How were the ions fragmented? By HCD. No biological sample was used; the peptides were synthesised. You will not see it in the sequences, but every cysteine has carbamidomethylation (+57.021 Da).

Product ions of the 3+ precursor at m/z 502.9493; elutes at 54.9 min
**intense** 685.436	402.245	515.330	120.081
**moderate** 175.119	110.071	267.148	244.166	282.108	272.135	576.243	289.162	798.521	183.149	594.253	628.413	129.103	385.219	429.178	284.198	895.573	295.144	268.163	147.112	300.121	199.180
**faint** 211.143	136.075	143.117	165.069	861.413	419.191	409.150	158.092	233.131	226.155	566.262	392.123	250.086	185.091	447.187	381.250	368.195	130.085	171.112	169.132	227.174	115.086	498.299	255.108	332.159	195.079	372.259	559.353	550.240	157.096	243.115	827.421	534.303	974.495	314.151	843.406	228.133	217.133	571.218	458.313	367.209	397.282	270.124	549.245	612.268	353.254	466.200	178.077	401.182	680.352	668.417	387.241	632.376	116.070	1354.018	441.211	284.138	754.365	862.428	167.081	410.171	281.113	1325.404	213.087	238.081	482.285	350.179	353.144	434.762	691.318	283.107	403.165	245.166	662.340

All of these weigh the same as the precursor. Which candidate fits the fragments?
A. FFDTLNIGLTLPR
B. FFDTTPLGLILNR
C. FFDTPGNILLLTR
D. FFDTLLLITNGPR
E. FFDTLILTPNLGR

Best fit: B

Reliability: near certain
What each peak is: 175.12 y1 +R | 289.16 y2 +N | 402.25 y3 +L | 515.33 y4 +I | 628.41 y5 +L | 685.44 y6 +G | 798.52 y7 +L | 895.57 y8 +P | 295.14 b2 +FF | 410.17 b3 +D | 612.27 b5 +TT | 158.09 y1-17 | 272.14 y2-17 | 385.22 y3-17 | 498.30 y4-17 | 594.25 b5-18 | 861.41 b8-18 | 974.50 b9-18 | 267.15 a2 | 143.12 internal LG-28 | 171.11 internal LG | 183.15 internal PL-28 | 199.18 internal LI-28 | 211.14 internal PL | 227.17 internal LI | 228.13 internal LN | 284.20 internal LGL | 381.25 internal PLGL | 397.28 internal LGLI | 120.08 immonium F